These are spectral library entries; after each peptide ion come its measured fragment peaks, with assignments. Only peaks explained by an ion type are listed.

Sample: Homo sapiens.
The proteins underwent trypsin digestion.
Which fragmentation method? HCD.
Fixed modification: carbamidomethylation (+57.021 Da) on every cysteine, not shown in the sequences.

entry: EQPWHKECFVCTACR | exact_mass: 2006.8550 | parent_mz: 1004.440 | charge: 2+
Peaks
158.093 : 4 "y1-NH3"
175.119 : 15 "y1"
230.114 : 3 "a2"
240.098 : 15 "b2-H2O"
241.082 : 7 "b2-NH3"
256.145 : 25 "internal PW-CO"
258.109 : 35 "b2"
266.162 : 34 "internal HK"
284.140 : 19 "internal PW"
318.123 : 8 "y2-NH3"
324.147 : 5 "internal WH"
335.151 : 5 "y2"
337.152 : 7 "b3-H2O"
355.160 : 6 "b3"
377.194 : 4 "internal HKE-H2O"
395.205 : 4 "internal HKE"
406.186 : 7 "y3"
421.199 : 24 "internal PWH"
452.244 : 4 "internal WHK"
490.211 : 2 "y4-NH3"
507.237 : 5 "y4"
513.247 : 5 "a4"
523.233 : 5 "b4-H2O"
541.243 : 4 "b4"
549.293 : 10 "internal PWHK"
650.308 : 5 "a5"
660.292 : 5 "b5-H2O"
665.790 : 14 "y10(2+)"
667.266 : 22 "y5"
678.303 : 5 "b5"
725.315 : 6 "y11-H2O(2+)"
734.319 : 68 "y11(2+)"
766.335 : 13 "y6"
788.384 : 6 "b6-H2O"
806.400 : 4 "b6"
818.852 : 4 "y12-NH3(2+)"
827.361 : 15 "y12(2+)"
866.883 : 4 "y13-H2O(2+)"
875.886 : 81 "y13(2+)"
913.404 : 16 "y7"
930.914 : 6 "y14-H2O(2+)"
931.402 : 15 "y14-NH3(2+)"
935.443 : 3 "b7"
995.431 : 37 "prec-H2O(2+)"
1056.410 : 3 "y8-NH3"
1073.434 : 41 "y8"
1202.477 : 78 "y9"
1313.547 : 6 "y10-NH3"
1330.572 : 100 "y10"
1467.632 : 59 "y11"
1653.701 : 14 "y12"
1750.760 : 16 "y13"
END
Certainty: 99%